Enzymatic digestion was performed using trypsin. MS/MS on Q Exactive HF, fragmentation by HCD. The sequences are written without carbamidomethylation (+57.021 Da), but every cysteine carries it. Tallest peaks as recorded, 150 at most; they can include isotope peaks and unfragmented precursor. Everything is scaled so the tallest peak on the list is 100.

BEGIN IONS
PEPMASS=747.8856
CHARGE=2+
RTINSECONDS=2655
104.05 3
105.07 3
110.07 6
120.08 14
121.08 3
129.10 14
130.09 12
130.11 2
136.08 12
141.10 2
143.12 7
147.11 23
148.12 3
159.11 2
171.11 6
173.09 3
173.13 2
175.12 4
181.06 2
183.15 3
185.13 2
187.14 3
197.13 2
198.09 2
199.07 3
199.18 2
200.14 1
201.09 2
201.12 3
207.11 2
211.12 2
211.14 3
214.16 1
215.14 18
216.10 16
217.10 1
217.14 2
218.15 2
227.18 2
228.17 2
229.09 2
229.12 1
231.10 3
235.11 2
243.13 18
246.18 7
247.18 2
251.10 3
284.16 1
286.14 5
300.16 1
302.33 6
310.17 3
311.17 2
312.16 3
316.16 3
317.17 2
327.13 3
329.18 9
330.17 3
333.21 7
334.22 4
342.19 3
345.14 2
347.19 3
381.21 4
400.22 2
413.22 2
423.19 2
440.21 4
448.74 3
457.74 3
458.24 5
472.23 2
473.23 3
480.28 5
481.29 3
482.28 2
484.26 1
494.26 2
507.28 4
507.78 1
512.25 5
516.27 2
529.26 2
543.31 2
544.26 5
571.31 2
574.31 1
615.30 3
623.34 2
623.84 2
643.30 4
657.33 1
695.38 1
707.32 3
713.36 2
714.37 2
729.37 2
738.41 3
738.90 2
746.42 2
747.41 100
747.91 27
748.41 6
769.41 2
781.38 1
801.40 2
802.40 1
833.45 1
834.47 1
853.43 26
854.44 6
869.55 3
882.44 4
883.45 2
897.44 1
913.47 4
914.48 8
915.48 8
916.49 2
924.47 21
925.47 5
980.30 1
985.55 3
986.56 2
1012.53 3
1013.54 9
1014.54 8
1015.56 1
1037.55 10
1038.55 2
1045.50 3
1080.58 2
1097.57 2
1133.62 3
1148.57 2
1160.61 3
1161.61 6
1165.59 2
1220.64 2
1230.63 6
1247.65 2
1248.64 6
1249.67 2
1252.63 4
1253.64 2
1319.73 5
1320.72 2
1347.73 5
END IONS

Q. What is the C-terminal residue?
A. Residue: lysine (K).

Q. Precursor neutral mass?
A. Taking the proton mass 1.00728 off the m/z and then multiplying by 2 gives 1493.757 Da.

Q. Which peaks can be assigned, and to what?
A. 104.05 -> immonium M; 129.10 -> y1-18; 130.09 -> y1-17; 130.11 -> y1-18 M+1; 136.08 -> immonium Y; 147.11 -> y1; 148.12 -> y1 M+1; 215.14 -> a2; 243.13 -> b2; 310.17 -> y2; 311.17 -> int(SQL-18); 312.16 -> b3-18; 327.13 -> int(ESQ-18); 329.18 -> int(SQL); 330.17 -> b3; 342.19 -> int(PIM); 345.14 -> int(ESQ); 381.21 -> y3; 400.22 -> int(SQLA); 413.22 -> int(APIM); 440.21 -> b4-18; 473.23 -> int(PIMM); 512.25 -> y4; 543.31 -> a5; 544.26 -> int(PIMMA); 571.31 -> b5; 643.30 -> y5; 707.32 -> int(PIMMAY); 834.47 -> b8-18; 853.43 -> y7; 854.44 -> y7 M+1; 924.47 -> y8; 925.47 -> y8 M+1; 1037.55 -> y9; 1038.55 -> y9 M+1; 1148.57 -> y10-17; 1165.59 -> y10; 1252.63 -> y11; 1253.64 -> y11 M+1

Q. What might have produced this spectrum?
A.
1) LESQLAPIMMAYK (0.99)
Likely co-fragmented peptide: ARNELESLVFSVK (2+, m/z 746.41): 246.18 -> y2; 333.21 -> y3; 480.28 -> y4; 713.36 -> b6; 913.47 -> b8